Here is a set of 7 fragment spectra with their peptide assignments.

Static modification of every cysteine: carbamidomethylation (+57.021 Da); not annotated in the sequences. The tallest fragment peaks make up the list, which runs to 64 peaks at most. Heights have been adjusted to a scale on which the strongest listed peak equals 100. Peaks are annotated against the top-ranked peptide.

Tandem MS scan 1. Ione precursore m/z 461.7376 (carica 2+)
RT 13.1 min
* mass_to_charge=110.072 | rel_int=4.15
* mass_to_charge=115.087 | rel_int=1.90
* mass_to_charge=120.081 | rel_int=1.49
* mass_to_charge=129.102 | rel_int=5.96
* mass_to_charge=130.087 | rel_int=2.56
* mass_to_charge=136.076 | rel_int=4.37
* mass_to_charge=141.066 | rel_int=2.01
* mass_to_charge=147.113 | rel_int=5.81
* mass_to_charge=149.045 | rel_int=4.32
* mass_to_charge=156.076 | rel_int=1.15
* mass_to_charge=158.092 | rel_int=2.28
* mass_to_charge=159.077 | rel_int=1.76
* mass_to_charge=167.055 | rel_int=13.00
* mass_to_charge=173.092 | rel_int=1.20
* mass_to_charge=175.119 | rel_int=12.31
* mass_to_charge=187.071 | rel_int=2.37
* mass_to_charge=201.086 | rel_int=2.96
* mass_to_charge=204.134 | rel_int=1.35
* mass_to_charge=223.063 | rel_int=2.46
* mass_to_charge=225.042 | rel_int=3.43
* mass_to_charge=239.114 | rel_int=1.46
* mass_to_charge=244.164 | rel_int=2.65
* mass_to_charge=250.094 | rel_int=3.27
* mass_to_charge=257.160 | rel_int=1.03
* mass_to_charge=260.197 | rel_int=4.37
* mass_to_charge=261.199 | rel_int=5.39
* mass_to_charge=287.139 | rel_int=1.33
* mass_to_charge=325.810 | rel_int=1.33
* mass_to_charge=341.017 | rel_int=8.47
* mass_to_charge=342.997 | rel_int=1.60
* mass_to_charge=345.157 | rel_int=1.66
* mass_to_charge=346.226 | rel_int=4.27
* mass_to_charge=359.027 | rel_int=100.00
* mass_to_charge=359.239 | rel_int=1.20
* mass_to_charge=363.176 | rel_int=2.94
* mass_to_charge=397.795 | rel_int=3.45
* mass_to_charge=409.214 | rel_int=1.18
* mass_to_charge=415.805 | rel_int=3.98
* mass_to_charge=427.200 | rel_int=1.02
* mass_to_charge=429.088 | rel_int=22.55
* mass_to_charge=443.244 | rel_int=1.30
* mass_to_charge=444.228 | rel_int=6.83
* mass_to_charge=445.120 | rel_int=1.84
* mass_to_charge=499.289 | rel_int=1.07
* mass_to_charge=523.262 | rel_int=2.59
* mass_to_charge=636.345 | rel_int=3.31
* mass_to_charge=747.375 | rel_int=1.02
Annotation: 175.119 -> y1, 409.214 -> y3, 523.262 -> y4, 636.345 -> y5, 159.077 -> b2, 287.139 -> b3, 158.092 -> y1-NH3, 747.375 -> y6-NH3, 141.066 -> b2-H2O, 136.076 -> imm Y
Peptide: ASQLNYAR [0.90]
Precursor error: -6.7 ppm | Backbone bonds with an ion: 5 of 7 | Measured neutral mass: 921.461 Da | Stretches of unproven order: A1-S2, Y6-A7

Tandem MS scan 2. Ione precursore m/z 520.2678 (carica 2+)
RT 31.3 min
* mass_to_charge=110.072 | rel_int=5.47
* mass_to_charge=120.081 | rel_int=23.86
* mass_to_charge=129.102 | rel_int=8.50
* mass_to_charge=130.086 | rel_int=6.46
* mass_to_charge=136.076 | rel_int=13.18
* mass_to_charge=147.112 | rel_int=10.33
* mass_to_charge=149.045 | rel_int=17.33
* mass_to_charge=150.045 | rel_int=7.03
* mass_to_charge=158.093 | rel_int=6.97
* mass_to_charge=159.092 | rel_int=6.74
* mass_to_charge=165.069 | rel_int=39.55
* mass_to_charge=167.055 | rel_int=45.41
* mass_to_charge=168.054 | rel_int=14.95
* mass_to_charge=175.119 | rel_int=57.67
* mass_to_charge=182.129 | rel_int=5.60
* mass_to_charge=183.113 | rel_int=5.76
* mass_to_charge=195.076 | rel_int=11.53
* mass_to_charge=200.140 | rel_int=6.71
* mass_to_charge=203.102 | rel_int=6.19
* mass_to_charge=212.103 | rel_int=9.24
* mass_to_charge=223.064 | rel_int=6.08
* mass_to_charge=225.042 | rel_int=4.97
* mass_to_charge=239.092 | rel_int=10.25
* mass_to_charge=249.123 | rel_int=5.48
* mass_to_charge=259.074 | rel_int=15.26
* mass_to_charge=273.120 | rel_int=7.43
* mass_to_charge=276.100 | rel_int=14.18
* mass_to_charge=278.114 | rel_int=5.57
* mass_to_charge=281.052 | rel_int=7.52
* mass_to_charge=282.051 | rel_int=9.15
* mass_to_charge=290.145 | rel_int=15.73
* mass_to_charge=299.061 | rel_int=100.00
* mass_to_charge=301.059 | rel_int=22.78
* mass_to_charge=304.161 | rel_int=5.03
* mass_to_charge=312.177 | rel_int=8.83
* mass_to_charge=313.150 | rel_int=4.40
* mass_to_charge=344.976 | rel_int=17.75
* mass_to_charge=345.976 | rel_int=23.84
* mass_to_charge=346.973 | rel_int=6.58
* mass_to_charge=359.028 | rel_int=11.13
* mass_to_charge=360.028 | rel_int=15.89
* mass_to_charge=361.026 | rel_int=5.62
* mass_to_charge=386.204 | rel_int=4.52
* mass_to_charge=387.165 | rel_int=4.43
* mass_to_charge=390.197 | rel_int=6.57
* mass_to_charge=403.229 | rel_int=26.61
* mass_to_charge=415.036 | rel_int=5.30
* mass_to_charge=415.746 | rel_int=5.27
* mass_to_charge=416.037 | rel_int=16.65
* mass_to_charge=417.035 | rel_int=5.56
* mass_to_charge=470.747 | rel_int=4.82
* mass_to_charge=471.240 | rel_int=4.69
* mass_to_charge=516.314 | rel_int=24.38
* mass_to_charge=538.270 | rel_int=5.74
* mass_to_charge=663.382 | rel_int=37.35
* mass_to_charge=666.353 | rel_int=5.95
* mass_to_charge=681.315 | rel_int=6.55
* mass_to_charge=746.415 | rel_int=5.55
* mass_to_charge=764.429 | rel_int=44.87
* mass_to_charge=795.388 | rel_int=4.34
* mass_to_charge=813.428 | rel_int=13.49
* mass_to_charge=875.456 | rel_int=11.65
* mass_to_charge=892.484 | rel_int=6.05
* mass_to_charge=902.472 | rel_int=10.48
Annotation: 175.119 -> y1, 290.145 -> y2, 403.229 -> y3, 516.314 -> y4, 663.382 -> y5, 764.429 -> y6, 892.484 -> y7, 276.100 -> b2, 158.093 -> y1-NH3, 273.120 -> y2-NH3, 386.204 -> y3-NH3, 746.415 -> y6-H2O, 875.456 -> y7-NH3, 212.103 -> b2-CH4SO, 259.074 -> b2-NH3, 313.150 -> b3-CH4SO, 120.081 -> imm F
Peptide: M[Oxidation]QTFLIDR [0.99]
Precursor error: +4.1 ppm | Backbone bonds with an ion: 7 of 7 | Measured neutral mass: 1038.521 Da | Stretches of unproven order: none

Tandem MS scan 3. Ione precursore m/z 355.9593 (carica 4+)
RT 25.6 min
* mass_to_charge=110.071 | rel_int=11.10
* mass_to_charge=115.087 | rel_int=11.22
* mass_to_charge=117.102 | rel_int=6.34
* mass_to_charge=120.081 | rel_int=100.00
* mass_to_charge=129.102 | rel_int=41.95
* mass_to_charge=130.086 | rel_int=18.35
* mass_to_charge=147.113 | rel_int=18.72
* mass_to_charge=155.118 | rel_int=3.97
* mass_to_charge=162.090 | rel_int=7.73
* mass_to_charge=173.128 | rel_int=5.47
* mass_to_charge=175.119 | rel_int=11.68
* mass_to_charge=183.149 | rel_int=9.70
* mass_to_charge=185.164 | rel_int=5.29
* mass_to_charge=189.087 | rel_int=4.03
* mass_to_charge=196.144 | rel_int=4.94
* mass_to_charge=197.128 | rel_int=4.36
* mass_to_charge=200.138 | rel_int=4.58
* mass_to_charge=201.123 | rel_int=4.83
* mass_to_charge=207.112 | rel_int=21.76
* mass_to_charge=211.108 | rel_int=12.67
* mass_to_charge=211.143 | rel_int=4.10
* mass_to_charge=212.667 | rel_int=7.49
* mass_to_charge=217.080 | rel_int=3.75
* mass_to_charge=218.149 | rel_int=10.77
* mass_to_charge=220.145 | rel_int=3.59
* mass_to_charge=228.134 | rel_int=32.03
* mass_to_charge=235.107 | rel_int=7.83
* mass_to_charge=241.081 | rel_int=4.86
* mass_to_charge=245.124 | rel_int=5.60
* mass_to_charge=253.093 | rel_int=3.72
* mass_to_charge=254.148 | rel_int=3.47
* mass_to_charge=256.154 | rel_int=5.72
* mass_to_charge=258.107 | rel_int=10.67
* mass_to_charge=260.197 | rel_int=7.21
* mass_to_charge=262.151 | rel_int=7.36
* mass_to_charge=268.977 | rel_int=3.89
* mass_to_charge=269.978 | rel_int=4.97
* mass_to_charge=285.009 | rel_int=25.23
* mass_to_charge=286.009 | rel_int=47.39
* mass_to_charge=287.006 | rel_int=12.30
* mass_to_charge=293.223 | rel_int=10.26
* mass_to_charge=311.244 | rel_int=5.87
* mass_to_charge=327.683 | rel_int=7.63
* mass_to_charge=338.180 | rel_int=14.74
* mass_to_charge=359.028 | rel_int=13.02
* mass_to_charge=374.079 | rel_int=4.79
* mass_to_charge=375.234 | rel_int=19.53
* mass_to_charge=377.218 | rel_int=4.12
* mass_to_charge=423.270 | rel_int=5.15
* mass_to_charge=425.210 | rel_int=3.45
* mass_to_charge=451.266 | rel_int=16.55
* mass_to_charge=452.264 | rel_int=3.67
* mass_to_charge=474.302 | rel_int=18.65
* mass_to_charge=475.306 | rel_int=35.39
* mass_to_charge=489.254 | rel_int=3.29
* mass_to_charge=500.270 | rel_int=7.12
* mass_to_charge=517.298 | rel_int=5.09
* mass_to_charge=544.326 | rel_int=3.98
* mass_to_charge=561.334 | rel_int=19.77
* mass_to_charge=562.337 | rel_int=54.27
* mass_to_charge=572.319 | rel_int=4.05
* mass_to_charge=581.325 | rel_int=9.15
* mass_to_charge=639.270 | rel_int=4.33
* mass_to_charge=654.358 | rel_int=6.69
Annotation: 147.113 -> y1, 218.149 -> y2, 517.298 -> y5, 654.358 -> y6, 327.683 -> y6²⁺, 377.218 -> y7²⁺, 129.102 -> y1-H2O, 130.086 -> y1-NH3, 200.138 -> y2-H2O, 201.123 -> y2-NH3, 500.270 -> y5-NH3, 375.234 -> b7-H2O²⁺, 311.244 -> a3, 110.071 -> imm H
Peptide: LKPLSEVHDAIAK [0.90]
Precursor error: -0.3 ppm | Backbone bonds with an ion: 5 of 12 | Measured neutral mass: 1419.808 Da | Stretches of unproven order: L1-E6, D9-I11

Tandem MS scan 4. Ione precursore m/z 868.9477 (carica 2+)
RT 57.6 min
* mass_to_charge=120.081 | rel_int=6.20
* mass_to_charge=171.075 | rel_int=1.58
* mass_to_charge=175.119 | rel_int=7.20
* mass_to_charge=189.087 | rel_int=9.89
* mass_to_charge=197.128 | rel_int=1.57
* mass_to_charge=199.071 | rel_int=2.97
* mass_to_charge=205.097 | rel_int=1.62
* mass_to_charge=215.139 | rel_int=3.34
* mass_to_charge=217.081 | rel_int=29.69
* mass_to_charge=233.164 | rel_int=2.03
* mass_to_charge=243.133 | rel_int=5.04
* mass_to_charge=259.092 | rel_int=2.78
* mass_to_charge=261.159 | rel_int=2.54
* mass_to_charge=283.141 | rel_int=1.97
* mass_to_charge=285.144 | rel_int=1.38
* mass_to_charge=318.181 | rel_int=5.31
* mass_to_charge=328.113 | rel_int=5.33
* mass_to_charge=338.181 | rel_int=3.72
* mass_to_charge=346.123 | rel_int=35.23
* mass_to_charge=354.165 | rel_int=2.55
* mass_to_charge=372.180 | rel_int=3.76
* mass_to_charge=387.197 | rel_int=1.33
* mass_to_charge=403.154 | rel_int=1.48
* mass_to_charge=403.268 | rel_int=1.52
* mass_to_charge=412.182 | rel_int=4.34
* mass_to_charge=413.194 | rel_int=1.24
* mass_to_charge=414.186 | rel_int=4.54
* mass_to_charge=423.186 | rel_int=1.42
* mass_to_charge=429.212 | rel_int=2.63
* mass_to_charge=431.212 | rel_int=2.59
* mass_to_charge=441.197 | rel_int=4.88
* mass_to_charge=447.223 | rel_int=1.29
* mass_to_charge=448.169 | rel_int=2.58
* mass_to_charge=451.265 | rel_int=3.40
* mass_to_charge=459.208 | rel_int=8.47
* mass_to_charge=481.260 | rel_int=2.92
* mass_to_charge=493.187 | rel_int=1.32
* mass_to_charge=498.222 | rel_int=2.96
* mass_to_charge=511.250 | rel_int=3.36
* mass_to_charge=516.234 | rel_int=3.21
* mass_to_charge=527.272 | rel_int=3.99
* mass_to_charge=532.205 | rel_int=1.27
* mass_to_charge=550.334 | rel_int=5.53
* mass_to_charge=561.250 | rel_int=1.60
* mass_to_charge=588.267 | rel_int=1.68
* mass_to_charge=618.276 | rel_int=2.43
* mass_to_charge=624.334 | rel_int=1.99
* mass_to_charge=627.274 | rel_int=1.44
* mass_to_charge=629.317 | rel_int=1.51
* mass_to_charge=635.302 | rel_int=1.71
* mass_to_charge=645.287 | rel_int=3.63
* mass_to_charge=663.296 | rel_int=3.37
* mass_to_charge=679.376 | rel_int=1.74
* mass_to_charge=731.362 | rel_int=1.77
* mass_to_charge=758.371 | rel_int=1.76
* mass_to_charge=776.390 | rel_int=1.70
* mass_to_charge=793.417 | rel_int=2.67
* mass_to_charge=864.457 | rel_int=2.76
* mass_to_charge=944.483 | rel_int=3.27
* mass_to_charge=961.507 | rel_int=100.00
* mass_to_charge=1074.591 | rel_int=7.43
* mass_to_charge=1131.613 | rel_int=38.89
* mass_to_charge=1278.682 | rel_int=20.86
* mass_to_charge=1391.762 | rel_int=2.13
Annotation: 175.119 -> y1, 338.181 -> y2, 451.265 -> y3, 550.334 -> y4, 679.376 -> y5, 793.417 -> y6, 864.457 -> y7, 961.507 -> y8, 481.260 -> y8²⁺, 1074.591 -> y9, 1131.613 -> y10, 1278.682 -> y11, 1391.762 -> y12, 217.081 -> b2, 346.123 -> b3, 459.208 -> b4, 663.296 -> b6, 199.071 -> b2-H2O, 328.113 -> b3-H2O, 441.197 -> b4-H2O, 588.267 -> b5-H2O, 645.287 -> b6-H2O, 758.371 -> b7-H2O, 189.087 -> a2, 431.212 -> a4, 635.302 -> a6, 205.097 -> int. FG, 215.139 -> int. EL-CO, 233.164 -> int. LF-CO, 243.133 -> int. EL, 259.092 -> int. EE, 261.159 -> int. LF, 283.141 -> int. PAN, 318.181 -> int. LFG, 412.182 -> int. PANE, 447.223 -> int. ELFG, 511.250 -> int. PANEV, 624.334 -> int. PANEVL, 120.081 -> imm F
Peptide: SEELFGLPANEVLYR [0.99]
Precursor error: +1.6 ppm | Backbone bonds with an ion: 13 of 14 | Measured neutral mass: 1735.881 Da | Stretches of unproven order: S1-E2

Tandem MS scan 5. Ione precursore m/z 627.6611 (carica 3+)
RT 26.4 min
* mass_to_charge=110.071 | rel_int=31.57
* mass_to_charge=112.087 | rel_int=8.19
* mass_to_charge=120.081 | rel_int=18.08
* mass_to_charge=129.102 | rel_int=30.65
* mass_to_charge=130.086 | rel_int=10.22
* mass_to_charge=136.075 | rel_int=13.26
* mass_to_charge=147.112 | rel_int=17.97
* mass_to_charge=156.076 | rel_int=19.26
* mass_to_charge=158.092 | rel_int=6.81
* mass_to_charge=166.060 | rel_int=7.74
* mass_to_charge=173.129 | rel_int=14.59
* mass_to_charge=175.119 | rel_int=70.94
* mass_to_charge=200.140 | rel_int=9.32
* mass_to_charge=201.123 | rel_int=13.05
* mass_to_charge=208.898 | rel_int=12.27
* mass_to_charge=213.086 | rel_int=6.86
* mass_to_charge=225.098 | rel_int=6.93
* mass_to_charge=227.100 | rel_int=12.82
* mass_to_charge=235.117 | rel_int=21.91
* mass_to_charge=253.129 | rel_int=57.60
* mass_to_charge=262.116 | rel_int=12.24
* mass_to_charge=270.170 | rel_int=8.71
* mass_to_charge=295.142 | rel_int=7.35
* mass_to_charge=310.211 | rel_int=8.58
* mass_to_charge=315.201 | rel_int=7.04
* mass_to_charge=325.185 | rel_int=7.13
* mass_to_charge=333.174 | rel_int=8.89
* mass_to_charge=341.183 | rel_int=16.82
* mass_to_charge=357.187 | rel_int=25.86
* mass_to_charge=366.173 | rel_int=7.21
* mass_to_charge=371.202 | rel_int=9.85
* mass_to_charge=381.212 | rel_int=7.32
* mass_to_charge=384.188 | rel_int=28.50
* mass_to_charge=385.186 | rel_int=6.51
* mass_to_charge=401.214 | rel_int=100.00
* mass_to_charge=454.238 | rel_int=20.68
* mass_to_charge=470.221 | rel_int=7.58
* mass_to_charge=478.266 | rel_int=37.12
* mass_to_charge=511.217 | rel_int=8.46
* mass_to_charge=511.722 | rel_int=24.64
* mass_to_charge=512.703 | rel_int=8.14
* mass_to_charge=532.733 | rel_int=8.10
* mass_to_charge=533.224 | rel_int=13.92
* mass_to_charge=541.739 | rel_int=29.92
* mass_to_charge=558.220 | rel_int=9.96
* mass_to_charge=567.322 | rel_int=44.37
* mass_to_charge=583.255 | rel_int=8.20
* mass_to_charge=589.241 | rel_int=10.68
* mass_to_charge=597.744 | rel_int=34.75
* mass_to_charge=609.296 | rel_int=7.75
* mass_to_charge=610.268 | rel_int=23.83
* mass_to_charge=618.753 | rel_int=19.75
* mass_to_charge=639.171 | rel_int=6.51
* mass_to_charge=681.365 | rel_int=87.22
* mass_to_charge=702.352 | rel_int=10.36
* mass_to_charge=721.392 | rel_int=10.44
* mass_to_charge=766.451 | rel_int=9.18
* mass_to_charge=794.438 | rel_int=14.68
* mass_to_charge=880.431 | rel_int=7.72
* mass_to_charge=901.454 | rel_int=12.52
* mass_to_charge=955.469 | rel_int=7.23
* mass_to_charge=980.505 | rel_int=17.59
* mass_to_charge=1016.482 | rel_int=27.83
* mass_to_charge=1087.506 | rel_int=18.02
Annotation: 147.112 -> y1, 381.212 -> y3, 478.266 -> y4, 702.352 -> y6, 901.454 -> y8, 1016.482 -> y9, 1087.506 -> y10, 357.187 -> b3, 454.238 -> b4, 567.322 -> b5, 681.365 -> b6, 341.183 -> b6²⁺, 794.438 -> b7, 980.505 -> b9, 129.102 -> y1-H2O, 130.086 -> y1-NH3, 766.451 -> a7, 325.185 -> int. PIN, 110.071 -> imm H, 112.087 -> imm R-NH3, 120.081 -> imm F
Peptide: RAEPINLADAQSHPSFK [0.99]
Precursor error: +3.9 ppm | Backbone bonds with an ion: 11 of 16 | Measured neutral mass: 1879.961 Da | Stretches of unproven order: R1-E3, A10-Q11, S12-H13, S15-F16

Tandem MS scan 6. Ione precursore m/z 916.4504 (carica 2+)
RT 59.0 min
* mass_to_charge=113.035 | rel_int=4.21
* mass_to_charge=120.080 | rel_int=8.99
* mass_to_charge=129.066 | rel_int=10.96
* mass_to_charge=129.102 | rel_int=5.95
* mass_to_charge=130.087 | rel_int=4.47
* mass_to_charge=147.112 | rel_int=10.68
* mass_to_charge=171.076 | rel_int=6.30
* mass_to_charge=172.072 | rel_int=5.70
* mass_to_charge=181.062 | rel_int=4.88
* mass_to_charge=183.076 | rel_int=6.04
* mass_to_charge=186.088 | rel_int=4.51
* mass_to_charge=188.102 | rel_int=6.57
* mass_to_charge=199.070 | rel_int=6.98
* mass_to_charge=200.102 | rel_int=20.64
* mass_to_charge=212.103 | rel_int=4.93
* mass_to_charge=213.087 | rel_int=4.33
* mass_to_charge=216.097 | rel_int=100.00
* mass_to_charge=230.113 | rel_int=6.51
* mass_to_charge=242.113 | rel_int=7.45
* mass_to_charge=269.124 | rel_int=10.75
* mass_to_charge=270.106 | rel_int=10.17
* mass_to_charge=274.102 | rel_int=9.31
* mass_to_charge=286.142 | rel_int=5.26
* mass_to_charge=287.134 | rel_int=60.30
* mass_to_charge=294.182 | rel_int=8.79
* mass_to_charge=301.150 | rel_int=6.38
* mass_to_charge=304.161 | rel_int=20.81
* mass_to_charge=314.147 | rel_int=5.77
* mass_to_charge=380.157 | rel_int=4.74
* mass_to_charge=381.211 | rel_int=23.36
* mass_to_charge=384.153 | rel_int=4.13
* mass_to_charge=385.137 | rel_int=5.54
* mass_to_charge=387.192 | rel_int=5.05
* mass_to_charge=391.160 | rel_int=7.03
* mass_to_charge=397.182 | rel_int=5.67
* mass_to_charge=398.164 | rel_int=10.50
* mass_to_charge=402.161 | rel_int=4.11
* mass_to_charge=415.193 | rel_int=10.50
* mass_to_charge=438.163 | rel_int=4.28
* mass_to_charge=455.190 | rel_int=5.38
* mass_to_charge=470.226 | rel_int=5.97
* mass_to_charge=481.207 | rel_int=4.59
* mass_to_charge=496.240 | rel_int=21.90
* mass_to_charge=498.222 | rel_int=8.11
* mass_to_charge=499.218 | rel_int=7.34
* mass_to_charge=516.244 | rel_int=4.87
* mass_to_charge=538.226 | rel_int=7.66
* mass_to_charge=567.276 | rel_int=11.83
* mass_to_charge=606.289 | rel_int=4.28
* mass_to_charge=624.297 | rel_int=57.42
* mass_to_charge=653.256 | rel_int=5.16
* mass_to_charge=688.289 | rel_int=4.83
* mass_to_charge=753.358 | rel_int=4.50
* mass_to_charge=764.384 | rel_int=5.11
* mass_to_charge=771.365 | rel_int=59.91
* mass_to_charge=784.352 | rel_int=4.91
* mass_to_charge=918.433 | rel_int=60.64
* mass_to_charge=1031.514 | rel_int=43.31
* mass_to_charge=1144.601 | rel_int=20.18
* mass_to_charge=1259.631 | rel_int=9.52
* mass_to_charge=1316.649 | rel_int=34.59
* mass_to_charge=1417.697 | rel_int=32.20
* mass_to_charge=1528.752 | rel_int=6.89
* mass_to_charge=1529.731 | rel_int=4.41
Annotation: 147.112 -> y1, 294.182 -> y2, 381.211 -> y3, 496.240 -> y4, 567.276 -> y5, 624.297 -> y6, 771.365 -> y7, 918.433 -> y8, 1031.514 -> y9, 1144.601 -> y10, 1259.631 -> y11, 1316.649 -> y12, 1417.697 -> y13, 216.097 -> b2, 287.134 -> b3, 415.193 -> b4, 516.244 -> b5, 688.289 -> b7, 129.102 -> y1-H2O, 130.087 -> y1-NH3, 606.289 -> y6-H2O, 753.358 -> y7-H2O, 199.070 -> b2-NH3, 269.124 -> b3-H2O, 270.106 -> b3-NH3, 397.182 -> b4-H2O, 398.164 -> b4-NH3, 499.218 -> b5-NH3, 784.352 -> b8-NH3, 188.102 -> a2, 129.066 -> int. GA, 186.088 -> int. NA, 200.102 -> int. AQ, 212.103 -> int. QT-H2O, 230.113 -> int. QT, 274.102 -> int. TGD, 301.150 -> int. AQT, 314.147 -> int. NAQ, 391.160 -> int. FGAD, 402.161 -> int. QTGD, 120.080 -> imm F
Peptide: TNAQTGDILFFGADSFK [0.99]
Precursor error: +4.0 ppm | Backbone bonds with an ion: 15 of 16 | Measured neutral mass: 1830.886 Da | Stretches of unproven order: T1-N2

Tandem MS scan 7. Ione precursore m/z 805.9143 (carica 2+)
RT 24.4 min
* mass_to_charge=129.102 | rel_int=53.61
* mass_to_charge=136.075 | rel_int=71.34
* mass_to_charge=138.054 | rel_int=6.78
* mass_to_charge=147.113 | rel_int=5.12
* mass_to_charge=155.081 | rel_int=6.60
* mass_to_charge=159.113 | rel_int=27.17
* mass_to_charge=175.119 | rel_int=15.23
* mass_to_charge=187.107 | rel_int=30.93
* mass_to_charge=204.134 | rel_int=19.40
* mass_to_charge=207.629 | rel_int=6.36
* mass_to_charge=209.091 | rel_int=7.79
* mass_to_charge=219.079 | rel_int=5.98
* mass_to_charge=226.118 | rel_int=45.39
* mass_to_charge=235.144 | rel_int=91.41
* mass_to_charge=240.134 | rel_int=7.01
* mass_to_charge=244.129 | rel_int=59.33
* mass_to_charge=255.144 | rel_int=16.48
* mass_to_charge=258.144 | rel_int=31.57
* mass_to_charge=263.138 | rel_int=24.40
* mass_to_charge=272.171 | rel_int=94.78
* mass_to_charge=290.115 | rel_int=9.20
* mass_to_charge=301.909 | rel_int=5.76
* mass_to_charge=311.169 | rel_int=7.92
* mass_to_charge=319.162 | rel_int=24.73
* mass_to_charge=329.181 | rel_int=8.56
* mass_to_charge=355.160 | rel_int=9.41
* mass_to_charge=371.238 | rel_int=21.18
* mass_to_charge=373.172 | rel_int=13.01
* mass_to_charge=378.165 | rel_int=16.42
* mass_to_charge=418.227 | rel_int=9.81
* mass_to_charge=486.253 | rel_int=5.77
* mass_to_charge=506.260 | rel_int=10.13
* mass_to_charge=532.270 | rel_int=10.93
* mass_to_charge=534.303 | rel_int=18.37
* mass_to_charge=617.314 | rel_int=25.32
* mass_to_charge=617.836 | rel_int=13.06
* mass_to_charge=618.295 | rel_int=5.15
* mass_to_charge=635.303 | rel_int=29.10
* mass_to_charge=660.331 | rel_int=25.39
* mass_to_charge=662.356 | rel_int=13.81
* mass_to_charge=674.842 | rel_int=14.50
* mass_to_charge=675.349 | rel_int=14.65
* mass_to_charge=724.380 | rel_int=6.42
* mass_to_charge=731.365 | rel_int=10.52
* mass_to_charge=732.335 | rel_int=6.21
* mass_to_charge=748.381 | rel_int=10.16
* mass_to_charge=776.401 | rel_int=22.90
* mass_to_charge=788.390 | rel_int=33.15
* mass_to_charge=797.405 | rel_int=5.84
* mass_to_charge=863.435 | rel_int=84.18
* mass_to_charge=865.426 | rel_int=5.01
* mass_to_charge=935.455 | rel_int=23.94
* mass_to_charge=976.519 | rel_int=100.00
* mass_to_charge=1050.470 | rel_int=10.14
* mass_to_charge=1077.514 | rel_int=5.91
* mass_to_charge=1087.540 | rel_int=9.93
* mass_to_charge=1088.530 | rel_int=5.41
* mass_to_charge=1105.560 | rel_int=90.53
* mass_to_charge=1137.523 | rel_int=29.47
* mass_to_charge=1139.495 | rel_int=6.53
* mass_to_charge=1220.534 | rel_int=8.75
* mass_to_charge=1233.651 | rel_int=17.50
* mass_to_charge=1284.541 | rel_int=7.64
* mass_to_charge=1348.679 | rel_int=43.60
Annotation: 175.119 -> y1, 272.171 -> y2, 371.238 -> y3, 534.303 -> y4, 662.356 -> y5, 776.401 -> y6, 863.435 -> y7, 976.519 -> y8, 1105.560 -> y9, 1233.651 -> y10, 1348.679 -> y11, 674.842 -> y11²⁺, 724.380 -> y12²⁺, 263.138 -> b2, 378.165 -> b3, 506.260 -> b4, 635.303 -> b5, 748.381 -> b6, 1077.514 -> b9, 255.144 -> y2-NH3, 1087.540 -> y9-H2O, 1088.530 -> y9-NH3, 731.365 -> b6-NH3, 235.144 -> a2, 797.405 -> precursor-NH3²⁺, 240.134 -> int. KE-H2O, 244.129 -> int. DK, 258.144 -> int. KE, 355.160 -> int. DKE-H2O, 373.172 -> int. DKE, 486.253 -> int. DKEL, 136.075 -> imm Y, 675.349 -> y11²⁺+i
Peptide: YVDKELSNQYVPR [0.99]
Precursor error: +2.5 ppm | Backbone bonds with an ion: 12 of 12 | Measured neutral mass: 1609.814 Da | Stretches of unproven order: none

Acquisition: Proteins were digested with trypsin. Setup: Q Exactive, HCD.